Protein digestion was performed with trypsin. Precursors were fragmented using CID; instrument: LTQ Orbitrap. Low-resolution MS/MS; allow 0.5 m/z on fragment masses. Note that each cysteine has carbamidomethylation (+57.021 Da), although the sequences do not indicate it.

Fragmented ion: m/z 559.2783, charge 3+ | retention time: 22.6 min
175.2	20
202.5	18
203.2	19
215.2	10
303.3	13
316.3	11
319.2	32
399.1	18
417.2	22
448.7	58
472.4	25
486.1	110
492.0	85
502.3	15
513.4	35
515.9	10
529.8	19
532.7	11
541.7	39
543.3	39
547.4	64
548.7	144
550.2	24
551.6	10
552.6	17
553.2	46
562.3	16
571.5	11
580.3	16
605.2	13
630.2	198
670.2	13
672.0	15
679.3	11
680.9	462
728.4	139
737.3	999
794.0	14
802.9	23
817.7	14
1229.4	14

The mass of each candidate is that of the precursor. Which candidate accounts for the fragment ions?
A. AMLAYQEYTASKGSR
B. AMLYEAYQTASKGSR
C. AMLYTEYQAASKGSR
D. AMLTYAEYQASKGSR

D
Matched fragment ions of the b and y series: 12 for A, 12 for B, 13 for C and 17 for D.

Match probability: 99%
Assignments:
  175.2 y1
  203.2 b2
  319.2 y3
  417.2 b4
  448.7 y8(2+)
  472.4 b8(2+)
  486.1 y13-18(3+)
  492.0 y13(3+)
  513.4 y9(2+)
  548.7 y10(2+)
  553.2 p-18(3+)
  580.3 b5
  630.2 y11(2+)
  680.9 y12(2+)
  728.4 y13-18(2+)
  737.3 y13(2+)
  802.9 y14(2+)